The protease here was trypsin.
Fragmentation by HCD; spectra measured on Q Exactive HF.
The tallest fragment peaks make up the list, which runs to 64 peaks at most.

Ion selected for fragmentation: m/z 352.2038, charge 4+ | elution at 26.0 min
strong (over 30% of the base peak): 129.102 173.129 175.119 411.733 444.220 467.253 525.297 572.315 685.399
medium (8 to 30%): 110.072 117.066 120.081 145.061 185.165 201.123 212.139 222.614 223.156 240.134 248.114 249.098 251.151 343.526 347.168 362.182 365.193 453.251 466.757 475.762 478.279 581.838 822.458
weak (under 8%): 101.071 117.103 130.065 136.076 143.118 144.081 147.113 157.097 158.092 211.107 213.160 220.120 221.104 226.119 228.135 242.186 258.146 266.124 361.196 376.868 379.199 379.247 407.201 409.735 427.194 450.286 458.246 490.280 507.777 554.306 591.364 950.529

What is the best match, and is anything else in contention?
VGSLVQHLKPGDR 99%

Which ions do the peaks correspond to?
| m/z | ion |
|---|---|
| 175.12 | y1 |
| 347.17 | y3 |
| 444.22 | y4 |
| 222.61 | y4^2 |
| 572.32 | y5 |
| 685.40 | y6 |
| 822.46 | y7 |
| 411.73 | y7^2 |
| 475.76 | y8^2 |
| 525.30 | y9^2 |
| 581.84 | y10^2 |
| 157.10 | b2 |
| 158.09 | y1-NH3 |
| 427.19 | y4-NH3 |
| 554.31 | y5-H2O |
| 466.76 | y8-H2O^2 |
| 467.25 | y8-NH3^2 |
| 226.12 | b3-H2O |
| 129.10 | a2 |
| 117.07 | internal GS-CO |
| 145.06 | internal GS |
| 173.13 | internal SL-CO |
| 185.17 | internal LV-CO |
| 201.12 | internal SL |
| 213.16 | internal LV |
| 223.16 | internal HL-CO |
| 228.14 | internal VQ |
| 240.13 | internal GSL-H2O |
| 242.19 | internal LK |
| 251.15 | internal HL |
| 258.15 | internal GSL |
| 266.12 | internal QH |
| 365.19 | internal VQH |
| 379.25 | internal HLK |
| 478.28 | internal LVQH |
| 101.07 | Q immonium |
| 110.07 | H immonium |

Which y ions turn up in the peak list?
y1, y3, y4, y5, y6, y7, y8, y9 and y10.

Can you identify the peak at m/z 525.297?
m/z 525.297 is labelled y9^2, which refers to the last 9 residues (VQHLKPGDR), charge 2+.

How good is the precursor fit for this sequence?
Error in ppm: +1.7 (calculated m/z 352.2032).

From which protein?
Sorbitol dehydrogenase (SORD, A0A9L0SY64), residues 156 to 168.